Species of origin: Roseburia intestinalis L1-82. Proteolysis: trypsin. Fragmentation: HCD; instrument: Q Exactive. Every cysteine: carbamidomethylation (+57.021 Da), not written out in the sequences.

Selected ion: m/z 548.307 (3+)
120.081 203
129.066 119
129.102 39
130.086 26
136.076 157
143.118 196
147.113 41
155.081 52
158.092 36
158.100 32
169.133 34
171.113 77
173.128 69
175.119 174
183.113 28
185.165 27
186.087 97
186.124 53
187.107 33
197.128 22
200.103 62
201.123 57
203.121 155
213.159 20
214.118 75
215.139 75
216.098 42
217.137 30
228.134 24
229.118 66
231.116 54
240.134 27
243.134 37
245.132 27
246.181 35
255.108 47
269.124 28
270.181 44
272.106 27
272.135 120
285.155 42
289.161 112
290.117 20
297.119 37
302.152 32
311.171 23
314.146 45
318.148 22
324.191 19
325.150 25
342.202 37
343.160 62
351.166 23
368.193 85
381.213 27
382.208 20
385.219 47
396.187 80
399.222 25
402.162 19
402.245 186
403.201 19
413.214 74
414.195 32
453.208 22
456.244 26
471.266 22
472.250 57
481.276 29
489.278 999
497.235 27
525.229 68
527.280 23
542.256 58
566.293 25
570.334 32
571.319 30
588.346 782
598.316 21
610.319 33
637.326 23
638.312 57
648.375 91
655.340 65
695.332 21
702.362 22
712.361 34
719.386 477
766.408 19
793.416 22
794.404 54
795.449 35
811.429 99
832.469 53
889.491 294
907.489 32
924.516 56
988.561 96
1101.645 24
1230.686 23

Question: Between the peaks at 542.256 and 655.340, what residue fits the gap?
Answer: The step is 113.084; leucine or isoleucine (L/I) has residue mass 113.084 and matches it.

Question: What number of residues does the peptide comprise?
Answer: Residue count: 16.

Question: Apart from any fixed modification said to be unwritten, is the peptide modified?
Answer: No modification to report.

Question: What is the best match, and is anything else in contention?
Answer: GAANVEIVGLMVSLNR
Probability correct: 99%

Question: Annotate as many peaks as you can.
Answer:
- b2, 129.07
- int GL-CO, 143.12
- y1-NH3, 158.09
- int GL, 171.11
- int SL-CO, 173.13
- y1, 175.12
- int SL-H2O, 183.11
- int IV-CO, 185.17
- int AN, 186.09
- int NV-CO, 186.12
- int VS, 187.11
- b3, 200.10
- int SL, 201.12
- int MV-CO, 203.12
- int IV, 213.16
- int NV, 214.12
- int EI-CO, 215.14
- int LM-CO, 217.14
- int LN, 228.13
- int VE, 229.12
- int MV, 231.12
- int EI, 243.13
- int LM, 245.13
- int IVG, 270.18
- y2-NH3, 272.14
- int ANV, 285.16
- y2, 289.16
- b4-NH3, 297.12
- int GLM, 302.15
- b4, 314.15
- int MVS, 318.15
- int VEI-H2O, 324.19
- int NVE-H2O, 325.15
- int VEI, 342.20
- int NVE, 343.16
- y3-NH3, 385.22
- b5-NH3, 396.19
- int EIVG, 399.22
- y3, 402.25
- b5, 413.21
- int ANVE, 414.20
- int NVEI, 456.24
- y4-H2O, 471.27
- y4-NH3, 472.25
- y4, 489.28
- b6-NH3, 525.23
- b6, 542.26
- y5-H2O, 570.33
- y5-NH3, 571.32
- y5, 588.35
- b7-H2O, 637.33
- b7-NH3, 638.31
- b7, 655.34
- y6-NH3, 702.36
- y6, 719.39
- b9-H2O, 793.42
- b9-NH3, 794.40
- b9, 811.43
- y7, 832.47
- y8, 889.49
- b10-NH3, 907.49
- b10, 924.52
- y9, 988.56
- y10, 1101.65
- y11, 1230.69